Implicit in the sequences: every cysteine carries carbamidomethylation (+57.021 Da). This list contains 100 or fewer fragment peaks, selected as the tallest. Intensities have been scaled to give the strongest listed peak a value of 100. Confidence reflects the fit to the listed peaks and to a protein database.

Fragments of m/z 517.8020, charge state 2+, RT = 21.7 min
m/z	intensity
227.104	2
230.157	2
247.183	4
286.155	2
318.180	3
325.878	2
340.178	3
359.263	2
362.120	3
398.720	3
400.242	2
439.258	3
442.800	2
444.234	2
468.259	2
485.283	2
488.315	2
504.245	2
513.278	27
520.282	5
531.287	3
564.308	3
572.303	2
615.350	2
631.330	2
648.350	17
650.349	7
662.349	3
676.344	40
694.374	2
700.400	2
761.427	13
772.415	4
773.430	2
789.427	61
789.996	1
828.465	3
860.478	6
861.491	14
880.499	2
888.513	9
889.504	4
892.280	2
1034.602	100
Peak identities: b2 = 286.16; y3 = 359.26; a4 = 485.28; b4 = 513.28; a5 = 648.35; b5 = 676.34; a6 = 761.43; b6 = 789.43; y7-H2O = 860.48; precursor = 1034.60
Plausible peptides: {"RELNYLVK": "likely, 80%"}
Measured neutral mass: 1033.589 Da

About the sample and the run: The sample material stems from Flavobacterium johnsoniae. Cleaved with trypsin. Analysis was carried out on timsTOF Pro.